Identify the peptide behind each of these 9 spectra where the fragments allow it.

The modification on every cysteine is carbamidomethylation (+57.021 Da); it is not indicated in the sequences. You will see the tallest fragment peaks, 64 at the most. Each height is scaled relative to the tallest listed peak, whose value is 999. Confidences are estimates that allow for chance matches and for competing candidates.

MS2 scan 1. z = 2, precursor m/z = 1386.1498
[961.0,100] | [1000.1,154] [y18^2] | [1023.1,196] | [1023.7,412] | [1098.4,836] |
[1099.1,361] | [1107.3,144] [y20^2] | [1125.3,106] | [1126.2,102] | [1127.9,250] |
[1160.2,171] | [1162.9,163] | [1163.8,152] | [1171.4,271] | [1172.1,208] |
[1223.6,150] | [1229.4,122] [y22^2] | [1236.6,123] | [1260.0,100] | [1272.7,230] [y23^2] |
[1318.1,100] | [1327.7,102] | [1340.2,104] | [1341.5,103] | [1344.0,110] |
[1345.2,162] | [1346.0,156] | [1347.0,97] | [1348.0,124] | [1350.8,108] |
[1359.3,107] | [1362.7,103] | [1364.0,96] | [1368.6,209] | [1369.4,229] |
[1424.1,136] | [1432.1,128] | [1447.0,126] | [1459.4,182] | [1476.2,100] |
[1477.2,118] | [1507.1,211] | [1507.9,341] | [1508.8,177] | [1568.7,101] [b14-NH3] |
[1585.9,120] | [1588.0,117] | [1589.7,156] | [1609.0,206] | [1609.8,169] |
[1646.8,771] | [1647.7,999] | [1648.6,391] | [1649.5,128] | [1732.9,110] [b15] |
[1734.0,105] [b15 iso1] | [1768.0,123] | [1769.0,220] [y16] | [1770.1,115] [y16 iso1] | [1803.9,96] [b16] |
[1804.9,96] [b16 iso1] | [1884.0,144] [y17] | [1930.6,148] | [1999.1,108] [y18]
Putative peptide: NLSDEVDDDALRELFAN(deam)SGTITSCK (0.45); NLSDEVDDDALRELFANSGTITSCK isolated at M+1 (0.15); anything else (0.40)
Either deamidation, or the instrument picked a heavier isotope.

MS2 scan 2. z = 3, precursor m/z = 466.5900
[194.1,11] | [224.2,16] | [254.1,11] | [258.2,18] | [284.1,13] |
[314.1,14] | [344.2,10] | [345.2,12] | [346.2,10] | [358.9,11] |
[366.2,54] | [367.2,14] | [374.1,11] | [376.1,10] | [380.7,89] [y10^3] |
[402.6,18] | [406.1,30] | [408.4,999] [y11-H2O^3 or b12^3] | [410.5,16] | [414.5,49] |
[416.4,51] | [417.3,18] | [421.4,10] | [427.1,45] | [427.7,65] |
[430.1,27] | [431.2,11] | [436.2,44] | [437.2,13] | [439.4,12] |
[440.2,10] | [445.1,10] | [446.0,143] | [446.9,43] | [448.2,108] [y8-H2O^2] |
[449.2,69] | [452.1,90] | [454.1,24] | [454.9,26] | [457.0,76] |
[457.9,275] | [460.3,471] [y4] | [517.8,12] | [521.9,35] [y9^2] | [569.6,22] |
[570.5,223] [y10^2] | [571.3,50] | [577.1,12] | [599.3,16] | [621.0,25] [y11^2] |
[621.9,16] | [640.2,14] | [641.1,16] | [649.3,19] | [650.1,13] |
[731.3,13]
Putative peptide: VGTPERPLSDLGR isolated at M+1 (0.98)
Modifications: none | Explained intensity: 55% | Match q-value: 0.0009

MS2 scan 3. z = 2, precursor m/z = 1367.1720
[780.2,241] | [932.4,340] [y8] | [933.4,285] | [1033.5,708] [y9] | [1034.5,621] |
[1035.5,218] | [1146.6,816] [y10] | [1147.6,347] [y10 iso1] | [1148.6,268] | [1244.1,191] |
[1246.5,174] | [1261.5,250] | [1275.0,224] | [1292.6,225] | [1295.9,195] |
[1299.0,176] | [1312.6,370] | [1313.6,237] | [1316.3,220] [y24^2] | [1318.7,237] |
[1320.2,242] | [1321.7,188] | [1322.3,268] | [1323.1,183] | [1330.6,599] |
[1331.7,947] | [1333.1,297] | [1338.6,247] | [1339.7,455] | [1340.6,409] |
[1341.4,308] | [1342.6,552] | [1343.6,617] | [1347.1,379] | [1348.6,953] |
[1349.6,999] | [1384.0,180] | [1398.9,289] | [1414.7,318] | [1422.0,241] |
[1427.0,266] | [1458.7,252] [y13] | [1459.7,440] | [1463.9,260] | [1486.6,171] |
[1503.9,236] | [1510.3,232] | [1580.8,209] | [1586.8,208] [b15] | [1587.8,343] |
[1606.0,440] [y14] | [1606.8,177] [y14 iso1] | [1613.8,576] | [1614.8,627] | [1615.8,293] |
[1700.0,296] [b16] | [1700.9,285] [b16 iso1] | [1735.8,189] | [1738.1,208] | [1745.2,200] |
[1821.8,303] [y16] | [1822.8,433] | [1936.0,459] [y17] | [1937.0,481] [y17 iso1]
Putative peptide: TPLADSVLNSEFVNVITGSEDYSFK isolated at M+1 (0.85); anything else (0.15)
Modifications: none | Explained intensity: 24% | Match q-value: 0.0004

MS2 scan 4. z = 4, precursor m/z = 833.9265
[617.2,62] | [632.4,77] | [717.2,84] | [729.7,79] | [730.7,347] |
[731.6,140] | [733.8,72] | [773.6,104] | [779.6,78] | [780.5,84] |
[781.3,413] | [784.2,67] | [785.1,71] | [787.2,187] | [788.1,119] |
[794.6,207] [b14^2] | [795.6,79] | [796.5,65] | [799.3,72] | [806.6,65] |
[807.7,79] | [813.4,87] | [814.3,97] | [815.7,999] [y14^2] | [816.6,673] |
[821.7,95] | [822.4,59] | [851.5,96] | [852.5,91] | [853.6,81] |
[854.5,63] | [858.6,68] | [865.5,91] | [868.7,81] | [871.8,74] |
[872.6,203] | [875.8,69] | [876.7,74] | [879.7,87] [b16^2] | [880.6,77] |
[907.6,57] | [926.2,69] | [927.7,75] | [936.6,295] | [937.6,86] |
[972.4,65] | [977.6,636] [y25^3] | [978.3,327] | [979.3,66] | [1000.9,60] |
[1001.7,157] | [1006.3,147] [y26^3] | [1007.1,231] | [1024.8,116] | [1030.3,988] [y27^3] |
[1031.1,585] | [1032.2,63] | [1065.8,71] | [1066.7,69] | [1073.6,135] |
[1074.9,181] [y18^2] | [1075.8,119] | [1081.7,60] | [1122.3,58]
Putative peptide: LEASPDDVKQVFEELGIPVHSIFFDNVER isolated at M+3 (0.80); anything else (0.20)

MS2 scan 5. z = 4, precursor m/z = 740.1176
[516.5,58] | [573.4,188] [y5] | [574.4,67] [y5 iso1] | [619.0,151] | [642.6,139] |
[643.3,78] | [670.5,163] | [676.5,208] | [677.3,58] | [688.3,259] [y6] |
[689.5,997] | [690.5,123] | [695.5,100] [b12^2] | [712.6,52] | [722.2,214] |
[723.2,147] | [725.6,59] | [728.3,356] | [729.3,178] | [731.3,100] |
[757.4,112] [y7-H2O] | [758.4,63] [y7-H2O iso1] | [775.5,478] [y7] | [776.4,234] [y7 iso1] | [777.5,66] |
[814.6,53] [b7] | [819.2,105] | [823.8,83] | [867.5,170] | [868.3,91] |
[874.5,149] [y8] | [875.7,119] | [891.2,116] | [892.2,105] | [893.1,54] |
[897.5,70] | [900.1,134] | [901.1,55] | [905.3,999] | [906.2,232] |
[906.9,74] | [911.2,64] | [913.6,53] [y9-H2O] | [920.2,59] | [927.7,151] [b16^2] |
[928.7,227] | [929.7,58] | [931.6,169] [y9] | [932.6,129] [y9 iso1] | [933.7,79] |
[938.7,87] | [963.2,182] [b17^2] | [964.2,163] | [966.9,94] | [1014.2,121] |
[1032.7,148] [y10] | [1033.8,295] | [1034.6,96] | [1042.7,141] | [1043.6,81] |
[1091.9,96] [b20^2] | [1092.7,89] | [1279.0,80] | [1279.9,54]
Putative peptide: ILLMDDLCKGDDVFFAATGVSDGDLLR isolated at M+1 (0.99)
Modifications: only the fixed ones | Explained intensity: 26% | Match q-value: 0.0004

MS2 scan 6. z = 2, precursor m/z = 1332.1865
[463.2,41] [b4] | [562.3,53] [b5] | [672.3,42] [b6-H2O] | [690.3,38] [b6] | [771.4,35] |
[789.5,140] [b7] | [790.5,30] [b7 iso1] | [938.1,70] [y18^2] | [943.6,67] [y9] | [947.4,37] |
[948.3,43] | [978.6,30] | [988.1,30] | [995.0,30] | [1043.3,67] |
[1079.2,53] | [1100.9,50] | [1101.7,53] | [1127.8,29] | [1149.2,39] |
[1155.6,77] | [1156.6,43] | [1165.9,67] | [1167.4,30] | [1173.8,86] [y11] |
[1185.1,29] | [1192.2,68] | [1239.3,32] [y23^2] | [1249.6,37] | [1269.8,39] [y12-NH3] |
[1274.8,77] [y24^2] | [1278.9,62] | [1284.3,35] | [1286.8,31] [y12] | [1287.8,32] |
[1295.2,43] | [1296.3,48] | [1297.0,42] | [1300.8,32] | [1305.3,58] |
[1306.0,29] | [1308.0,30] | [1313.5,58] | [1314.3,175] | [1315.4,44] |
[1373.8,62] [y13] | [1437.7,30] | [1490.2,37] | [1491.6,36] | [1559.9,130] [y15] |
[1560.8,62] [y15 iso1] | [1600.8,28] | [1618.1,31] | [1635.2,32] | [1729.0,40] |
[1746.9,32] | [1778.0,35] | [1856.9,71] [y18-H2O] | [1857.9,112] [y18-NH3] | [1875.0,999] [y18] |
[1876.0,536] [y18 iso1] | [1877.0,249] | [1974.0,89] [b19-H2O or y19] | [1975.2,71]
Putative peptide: DAFEVQVPSMGESITEGTIANVLKK (0.99)
Modifications: none | Explained intensity: 57% | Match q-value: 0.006

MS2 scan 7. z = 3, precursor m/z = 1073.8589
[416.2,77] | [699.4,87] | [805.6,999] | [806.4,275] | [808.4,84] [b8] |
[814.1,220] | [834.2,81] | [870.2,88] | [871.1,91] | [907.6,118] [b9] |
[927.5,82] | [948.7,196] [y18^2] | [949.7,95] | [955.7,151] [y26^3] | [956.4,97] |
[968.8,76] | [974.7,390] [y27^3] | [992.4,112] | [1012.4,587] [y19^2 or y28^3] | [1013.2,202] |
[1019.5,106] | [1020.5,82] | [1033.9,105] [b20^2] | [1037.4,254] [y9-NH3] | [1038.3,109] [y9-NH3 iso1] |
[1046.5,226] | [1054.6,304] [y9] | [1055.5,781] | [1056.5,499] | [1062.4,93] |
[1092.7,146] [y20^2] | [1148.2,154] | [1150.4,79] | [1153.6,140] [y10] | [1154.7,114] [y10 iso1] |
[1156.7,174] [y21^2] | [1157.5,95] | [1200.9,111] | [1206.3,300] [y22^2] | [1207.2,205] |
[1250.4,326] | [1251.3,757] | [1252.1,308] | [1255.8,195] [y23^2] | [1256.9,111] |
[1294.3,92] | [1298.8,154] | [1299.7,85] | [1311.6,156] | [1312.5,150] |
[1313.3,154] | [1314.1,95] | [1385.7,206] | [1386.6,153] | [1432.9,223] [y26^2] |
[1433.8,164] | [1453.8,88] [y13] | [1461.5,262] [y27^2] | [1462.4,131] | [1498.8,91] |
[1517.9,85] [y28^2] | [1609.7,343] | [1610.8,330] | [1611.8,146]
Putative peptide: ALLGPEQVVQCKPGGCAGGWVGDTYIQAMR isolated at M+1 (0.90)
Modifications: only the fixed ones | Explained intensity: 31% | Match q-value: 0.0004

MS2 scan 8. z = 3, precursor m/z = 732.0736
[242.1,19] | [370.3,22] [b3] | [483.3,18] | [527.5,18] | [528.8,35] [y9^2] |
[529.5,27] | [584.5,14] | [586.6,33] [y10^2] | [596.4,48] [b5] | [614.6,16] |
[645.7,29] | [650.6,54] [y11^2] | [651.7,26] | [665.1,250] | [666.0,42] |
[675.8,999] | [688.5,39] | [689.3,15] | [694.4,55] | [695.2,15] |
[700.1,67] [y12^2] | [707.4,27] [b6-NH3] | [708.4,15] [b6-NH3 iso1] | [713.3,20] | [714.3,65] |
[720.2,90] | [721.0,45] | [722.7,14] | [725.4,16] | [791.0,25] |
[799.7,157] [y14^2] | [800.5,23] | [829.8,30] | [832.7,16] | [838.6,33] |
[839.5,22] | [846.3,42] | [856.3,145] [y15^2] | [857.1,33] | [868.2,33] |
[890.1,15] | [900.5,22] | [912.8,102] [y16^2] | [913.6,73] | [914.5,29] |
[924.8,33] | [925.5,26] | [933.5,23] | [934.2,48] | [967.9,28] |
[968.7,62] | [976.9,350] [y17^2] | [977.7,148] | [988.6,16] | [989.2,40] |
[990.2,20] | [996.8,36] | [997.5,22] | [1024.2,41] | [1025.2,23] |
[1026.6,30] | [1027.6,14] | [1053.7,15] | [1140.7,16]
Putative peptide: LQQLLQAVQDPTGREDLIR isolated at M+1 (0.98)
Modifications: none | Explained intensity: 27% | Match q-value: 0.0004

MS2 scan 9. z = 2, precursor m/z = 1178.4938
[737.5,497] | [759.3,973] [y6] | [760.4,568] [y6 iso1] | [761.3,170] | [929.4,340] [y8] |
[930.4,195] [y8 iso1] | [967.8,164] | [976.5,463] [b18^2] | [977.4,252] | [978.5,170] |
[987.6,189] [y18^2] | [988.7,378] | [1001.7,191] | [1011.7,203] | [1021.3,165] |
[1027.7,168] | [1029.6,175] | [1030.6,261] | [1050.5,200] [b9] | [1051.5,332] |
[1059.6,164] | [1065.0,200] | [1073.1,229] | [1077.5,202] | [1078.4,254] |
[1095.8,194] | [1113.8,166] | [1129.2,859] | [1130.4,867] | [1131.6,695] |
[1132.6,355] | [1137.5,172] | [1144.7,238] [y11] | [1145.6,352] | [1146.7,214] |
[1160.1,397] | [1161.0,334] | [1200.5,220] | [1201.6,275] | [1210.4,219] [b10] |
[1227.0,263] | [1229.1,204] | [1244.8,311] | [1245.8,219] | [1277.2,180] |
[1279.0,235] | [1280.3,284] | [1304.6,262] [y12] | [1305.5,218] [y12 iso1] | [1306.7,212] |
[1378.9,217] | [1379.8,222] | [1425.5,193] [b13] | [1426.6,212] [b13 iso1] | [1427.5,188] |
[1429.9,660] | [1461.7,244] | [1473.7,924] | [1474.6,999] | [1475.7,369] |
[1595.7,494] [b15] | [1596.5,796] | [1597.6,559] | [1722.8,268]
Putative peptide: GYCHDTCGVCSGAGLPCVDLR isolated at M+2 (0.75); anything else (0.25)

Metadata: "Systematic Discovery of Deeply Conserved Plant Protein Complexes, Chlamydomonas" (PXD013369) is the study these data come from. In terms of species, the sample is from Chlamydomonas reinhardtii. Native lysis (liquid N2 grinding, freeze-thaw, NP40 buffer, sonication) or CelLytic PN nuclear extraction; SEC (BioSep-SEC-s4000) or mixed-bed ion exchange (PolyWAX-PolyWAX-PolyCAT); trypsin digestion (SP3 or in solution); C18 desalting; 75 min topspeed CID LC-MS/MS on Orbitrap Fusion or Fusion Lumos. Peptides were produced with trypsin as the protease. Fragment m/z values are accurate only to about 0.5.